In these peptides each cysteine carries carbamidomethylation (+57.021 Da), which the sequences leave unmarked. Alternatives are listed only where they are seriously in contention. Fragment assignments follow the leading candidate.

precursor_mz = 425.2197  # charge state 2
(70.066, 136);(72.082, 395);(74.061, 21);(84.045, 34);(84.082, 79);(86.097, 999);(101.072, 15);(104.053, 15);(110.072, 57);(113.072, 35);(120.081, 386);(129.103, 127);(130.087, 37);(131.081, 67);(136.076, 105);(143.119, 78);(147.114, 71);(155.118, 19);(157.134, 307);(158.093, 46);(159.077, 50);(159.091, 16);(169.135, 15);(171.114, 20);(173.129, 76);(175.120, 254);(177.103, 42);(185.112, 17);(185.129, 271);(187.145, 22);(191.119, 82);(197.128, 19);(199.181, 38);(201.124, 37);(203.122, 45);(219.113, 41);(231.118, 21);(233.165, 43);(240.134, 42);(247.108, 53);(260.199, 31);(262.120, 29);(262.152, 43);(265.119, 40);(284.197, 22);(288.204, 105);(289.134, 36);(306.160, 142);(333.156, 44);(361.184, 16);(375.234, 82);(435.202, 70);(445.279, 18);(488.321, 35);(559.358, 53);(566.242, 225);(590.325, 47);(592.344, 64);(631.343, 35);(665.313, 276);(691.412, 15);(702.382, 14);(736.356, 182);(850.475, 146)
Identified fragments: y1 at 175.120 | y2 at 306.160 | y3 at 435.202 | y4 at 566.242 | y5 at 665.313 | y5(2+) at 333.156 | y6 at 736.356 | b2 at 185.129 | b3 at 284.197 | y1-NH3 at 158.093 | y2-NH3 at 289.134 | a2 at 157.134 | int(AV-CO) at 143.119 | int(AV) at 171.114 | int(VM-CO) at 203.122 | int(VM) at 231.118 | imm V at 72.082 | imm E-H2O at 84.045 | imm L/I at 86.097 | imm M at 104.053
Top hit: LAVMEMR
Chance of being right: 0.99
Mods: none | Formula: C35H64N10O10S2 | Bond coverage: 6 of 6 | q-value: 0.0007 | Protein: NMDA receptor-regulated protein 1 (SMACR_03026, A0A8S8ZTY5) | Species: Sordaria macrospora | Residues the ladder does not order: none

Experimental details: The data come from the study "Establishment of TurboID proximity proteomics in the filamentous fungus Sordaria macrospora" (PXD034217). Sample organism: Sordaria macrospora. Sample conditions: material: mycelium; medium: Sordaria Westergaard's medium with 50 nM biotin and 40 mg/L arginine; time: 4 days growth; treatment: biotin boost 10 µM, 30 min; extract: biotin affinity purification (Strep-Tactin). The protease here was trypsin. The mass spectrometer used for acquisition was Q Exactive HF. Fragments with a clear isotope pattern were recalculated as singly charged ions.